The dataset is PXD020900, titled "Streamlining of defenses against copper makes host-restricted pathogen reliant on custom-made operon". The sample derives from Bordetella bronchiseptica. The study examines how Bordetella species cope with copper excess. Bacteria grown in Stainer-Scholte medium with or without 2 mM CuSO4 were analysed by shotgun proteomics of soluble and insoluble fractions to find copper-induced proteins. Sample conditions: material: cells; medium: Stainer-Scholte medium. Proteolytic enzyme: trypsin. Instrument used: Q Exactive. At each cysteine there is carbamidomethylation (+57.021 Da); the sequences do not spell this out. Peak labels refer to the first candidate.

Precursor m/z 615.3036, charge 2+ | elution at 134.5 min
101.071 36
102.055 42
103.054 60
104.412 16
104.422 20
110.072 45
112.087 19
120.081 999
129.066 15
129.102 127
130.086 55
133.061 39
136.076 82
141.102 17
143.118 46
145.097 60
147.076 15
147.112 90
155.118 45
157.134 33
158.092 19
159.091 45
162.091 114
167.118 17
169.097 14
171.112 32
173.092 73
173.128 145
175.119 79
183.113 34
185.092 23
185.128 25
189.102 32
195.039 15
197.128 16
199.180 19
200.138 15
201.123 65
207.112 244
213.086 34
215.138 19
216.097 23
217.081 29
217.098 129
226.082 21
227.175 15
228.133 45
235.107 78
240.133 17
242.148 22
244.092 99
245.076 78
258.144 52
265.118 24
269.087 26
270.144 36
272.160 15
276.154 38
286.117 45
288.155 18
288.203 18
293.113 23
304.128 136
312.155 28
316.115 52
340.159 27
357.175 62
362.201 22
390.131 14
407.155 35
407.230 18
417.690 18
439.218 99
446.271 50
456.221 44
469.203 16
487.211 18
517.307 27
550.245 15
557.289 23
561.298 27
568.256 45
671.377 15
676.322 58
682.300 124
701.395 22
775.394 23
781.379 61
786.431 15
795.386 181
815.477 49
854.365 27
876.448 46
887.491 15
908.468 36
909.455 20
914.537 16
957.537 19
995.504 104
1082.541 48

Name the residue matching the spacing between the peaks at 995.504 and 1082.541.
The observed gap, 87.037, agrees with the residue mass of serine (S), 87.032.

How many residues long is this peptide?
Peptide length = 10 residues.

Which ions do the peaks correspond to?
immonium F at 120.081, a2 at 207.112, y6 at 795.386, int. SI-CO at 173.128, b3-H2O at 304.128, b2-H2O at 217.098, y1-H2O at 129.102, y5 at 682.300, y8 at 995.504, y3 at 439.218, int. NE at 244.092, y1 at 147.112, immonium Y at 136.076, b2 at 235.107, int. SI at 201.123, int. LNE at 357.175, y1-NH3 at 130.086, y2-H2O at 258.144, y9 at 1082.541, int. LN at 228.133, y4 at 568.256, immonium E at 102.055, y2 at 276.154, int. SSI-H2O at 270.144, y7 at 908.468, int. NEY at 407.155, int. SI-H2O at 183.113, int. EY-CO at 265.118, int. EY at 293.113, int. NE-CO at 216.097, int. NE-H2O at 226.082, int. IL-CO at 199.180, int. SSI at 288.155, y4-H2O at 550.245, int. IL at 227.175, int. LN-CO at 200.138

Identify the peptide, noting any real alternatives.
{"FSSILNEYEK": 0.99}

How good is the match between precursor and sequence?
-4.0 ppm, based on a calculated m/z of 615.3061.

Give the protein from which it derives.
Protein HflK (hflK, A0ABR4RBU8), residues 327 to 336.

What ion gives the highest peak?
The signal at m/z 120.081 is annotated immonium F: the immonium ion of phenylalanine.

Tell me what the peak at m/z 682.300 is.
m/z 682.300 is assigned as y5, that is, the last 5 residues (NEYEK), charge 1+.